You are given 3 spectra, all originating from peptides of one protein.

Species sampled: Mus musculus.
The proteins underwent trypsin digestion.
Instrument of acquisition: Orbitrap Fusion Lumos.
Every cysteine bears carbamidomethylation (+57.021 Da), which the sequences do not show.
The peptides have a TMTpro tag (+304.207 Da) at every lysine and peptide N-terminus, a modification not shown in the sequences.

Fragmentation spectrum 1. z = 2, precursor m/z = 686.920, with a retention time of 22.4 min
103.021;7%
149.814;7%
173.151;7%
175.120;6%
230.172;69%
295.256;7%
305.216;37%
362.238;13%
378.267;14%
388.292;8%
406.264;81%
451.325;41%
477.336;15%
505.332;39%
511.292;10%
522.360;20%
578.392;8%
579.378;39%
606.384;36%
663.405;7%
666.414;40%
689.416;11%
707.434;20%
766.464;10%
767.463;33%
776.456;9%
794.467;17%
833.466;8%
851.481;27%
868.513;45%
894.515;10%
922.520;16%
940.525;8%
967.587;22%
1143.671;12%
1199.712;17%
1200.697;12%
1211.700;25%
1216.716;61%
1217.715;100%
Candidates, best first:
  TVTTSGAK | near certain, 99%
Ions assigned:
y1: 451.325
y2: 522.360
y3: 579.378
y4: 666.414
y5: 767.463
y6: 868.513
y7: 967.587
b1: 406.264
b2: 505.332
b3: 606.384
b4: 707.434
b5: 794.467
b6: 851.481
b7: 922.520
b4-H2O: 689.416
b5-H2O: 776.456
b6-H2O: 833.466
a1: 378.267
a2: 477.336
a3: 578.392
a5: 766.464
whole tag: 305.216

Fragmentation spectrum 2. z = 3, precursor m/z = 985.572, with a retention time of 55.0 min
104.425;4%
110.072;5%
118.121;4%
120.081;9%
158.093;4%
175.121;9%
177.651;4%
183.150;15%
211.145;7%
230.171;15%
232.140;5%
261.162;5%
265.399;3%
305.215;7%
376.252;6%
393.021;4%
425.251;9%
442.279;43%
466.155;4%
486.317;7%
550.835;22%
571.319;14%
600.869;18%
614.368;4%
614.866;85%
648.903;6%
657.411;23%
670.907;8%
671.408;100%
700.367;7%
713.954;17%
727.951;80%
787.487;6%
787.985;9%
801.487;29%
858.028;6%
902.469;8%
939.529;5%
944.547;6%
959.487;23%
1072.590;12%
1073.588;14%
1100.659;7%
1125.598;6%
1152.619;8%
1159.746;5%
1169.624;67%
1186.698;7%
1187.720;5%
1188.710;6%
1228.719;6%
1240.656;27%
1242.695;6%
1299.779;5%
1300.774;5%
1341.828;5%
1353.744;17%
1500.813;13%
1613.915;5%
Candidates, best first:
  AKYEQLLFLAPLGTTEEPLGR | near certain, 99%
Ions assigned:
y1: 175.121
y2: 232.140
y4: 442.279
y5: 571.319
y6: 700.367
y8: 902.469
y9: 959.487
y11: 1169.624
y12: 1240.656
y13: 1353.744
y14: 1500.813
y15: 1613.915
b1: 376.252
b3^2+: 486.317
b4: 1100.659
b4^2+: 550.835
b5: 1228.719
b5^2+: 614.866
b6: 1341.828
b6^2+: 671.408
b7^2+: 727.951
b8^2+: 801.487
b9^2+: 858.028
y1-NH3: 158.093
y4-NH3: 425.251
PL-CO internal: 183.150
PL internal: 211.145
LF internal: 261.162
Imm-F: 120.081
whole tag: 305.215

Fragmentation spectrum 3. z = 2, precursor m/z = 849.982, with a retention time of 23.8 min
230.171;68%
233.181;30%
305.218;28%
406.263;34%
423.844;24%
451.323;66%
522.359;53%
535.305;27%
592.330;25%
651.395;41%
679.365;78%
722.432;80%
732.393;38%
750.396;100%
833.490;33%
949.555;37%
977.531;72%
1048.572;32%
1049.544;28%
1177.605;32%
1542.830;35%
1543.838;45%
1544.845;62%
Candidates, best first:
  TEGSAVQAEAK | near certain, 99%
Ions assigned:
y1: 451.323
y2: 522.359
y3: 651.395
y4: 722.432
y6: 949.555
b1: 406.263
b2: 535.305
b3: 592.330
b4: 679.365
b5: 750.396
b7: 977.531
b8: 1048.572
b9: 1177.605
b5-H2O: 732.393
whole tag: 305.218

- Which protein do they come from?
  Arf-GAP with GTPase, ANK repeat and PH domain-containing protein 2 (Agap2, Q3UHD9).

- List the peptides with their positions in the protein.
  TVTTSGAK (192-199), TEGSAVQAEAK (838-848), AKYEQLLFLAPLGTTEEPLGR (1030-1050).

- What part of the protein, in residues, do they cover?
  3%, that is 40 of 1186 residues.